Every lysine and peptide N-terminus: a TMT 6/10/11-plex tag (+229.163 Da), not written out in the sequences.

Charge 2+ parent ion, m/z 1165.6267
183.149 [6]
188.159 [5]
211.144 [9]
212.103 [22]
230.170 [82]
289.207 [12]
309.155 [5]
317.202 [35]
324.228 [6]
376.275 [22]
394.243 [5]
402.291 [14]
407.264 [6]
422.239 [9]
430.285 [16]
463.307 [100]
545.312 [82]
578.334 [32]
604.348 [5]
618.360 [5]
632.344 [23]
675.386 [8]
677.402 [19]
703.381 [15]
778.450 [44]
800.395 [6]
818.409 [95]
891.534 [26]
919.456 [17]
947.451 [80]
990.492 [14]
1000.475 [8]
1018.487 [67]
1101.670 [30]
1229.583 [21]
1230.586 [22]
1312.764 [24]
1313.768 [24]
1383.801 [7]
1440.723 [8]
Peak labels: 183.15 = internal PL-CO, 211.14 = internal PL, 212.10 = internal PN, 230.17 = cleaved tag, 289.21 = a1+, 309.16 = internal PNP, 317.20 = b1+, 324.23 = internal PLL, 376.28 = y1+, 402.29 = a2+, 422.24 = internal PNPL, 430.29 = b2+, 463.31 = y2+, 545.31 = b3+, 578.33 = y3+, 604.35 = a4+, 632.34 = b4+, 675.39 = a5+, 677.40 = y4+, 703.38 = b5+, 778.45 = y5+, 800.40 = b6-H2O+, 818.41 = b6+, 891.53 = y6+, 919.46 = a7+, 947.45 = b7+, 990.49 = a8+, 1000.48 = b8-H2O+, 1018.49 = b8+, 1101.67 = y8+, 1229.58 = b10+, 1230.59 = b10+ isotope, 1312.76 = y10+, 1313.77 = y10+ isotope, 1383.80 = y11+
Ranked matches: {"SIDSADEAPNPLLTVDSK": "near certain, 99%"}
Formula: C95[13C]8H170N22[15N]2O36
Theoretical neutral mass: 2329.2419 Da
Precursor mass error: -1.3 ppm
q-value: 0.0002
From protein: Endoribonuclease Arlr (Arlr, Q9VZ49)
Location: 362-379
Measured neutral mass: 2329.239 Da
Order not fixed by the main ion series: P9-N10, P11-L12

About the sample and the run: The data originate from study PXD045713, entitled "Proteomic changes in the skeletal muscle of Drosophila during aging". Sample: Drosophila melanogaster. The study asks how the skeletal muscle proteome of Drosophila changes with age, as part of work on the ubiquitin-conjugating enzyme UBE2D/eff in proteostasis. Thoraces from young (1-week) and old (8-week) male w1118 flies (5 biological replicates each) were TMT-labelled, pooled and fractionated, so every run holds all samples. Sample details: run type: fraction series; strain: w1118; material: thorax (skeletal muscle), male; mixed conditions: age 1 week and 8 weeks; fraction: 9. Digestion of the proteins employed trypsin. Spectra from Orbitrap Fusion, fragmentation method HCD.